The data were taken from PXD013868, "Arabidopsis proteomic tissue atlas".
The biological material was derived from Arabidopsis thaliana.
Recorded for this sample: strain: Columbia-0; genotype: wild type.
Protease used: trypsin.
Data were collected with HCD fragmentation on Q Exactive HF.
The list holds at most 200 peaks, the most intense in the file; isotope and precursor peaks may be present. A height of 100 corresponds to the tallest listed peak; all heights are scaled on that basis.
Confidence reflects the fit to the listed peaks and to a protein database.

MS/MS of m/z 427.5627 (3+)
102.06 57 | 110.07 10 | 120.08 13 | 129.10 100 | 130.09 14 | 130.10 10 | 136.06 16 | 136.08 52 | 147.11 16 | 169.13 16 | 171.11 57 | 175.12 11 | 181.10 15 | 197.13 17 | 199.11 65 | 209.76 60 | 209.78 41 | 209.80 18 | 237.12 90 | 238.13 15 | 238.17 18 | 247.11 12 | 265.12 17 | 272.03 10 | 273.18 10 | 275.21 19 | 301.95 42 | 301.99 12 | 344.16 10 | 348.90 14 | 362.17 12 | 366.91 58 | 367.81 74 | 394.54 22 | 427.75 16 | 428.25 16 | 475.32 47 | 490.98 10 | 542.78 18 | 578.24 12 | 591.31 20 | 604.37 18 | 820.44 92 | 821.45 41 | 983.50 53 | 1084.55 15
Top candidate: VPTYSEESLKK
Assignment confidence: near certain
Other candidates: none in contention
PTMs: none | Molecular formula: C57H93N13O20 | Monoisotopic mass: 1279.6660 Da | Precursor error: +0.2 ppm | Share of listed intensity explained: 48% | Bond coverage: 8 of 10 | Precursor neutral mass: 1279.666 Da | Order taken from the database: S5-E6, S8-L9
Explained peaks:
102.06 imm E
129.10 y1-H2O
130.09 y1-NH3
130.10 y1-H2O iso1
136.08 imm Y
147.11 y1
169.13 a2
197.13 b2
238.17 y4²⁺
275.21 y2
344.16 PTY-H2O internal
362.17 PTY internal
394.54 y10³⁺
475.32 y4
542.78 y9²⁺
591.31 y10²⁺
604.37 y5
820.44 y7
821.45 y7 iso1
983.50 y8
1084.55 y9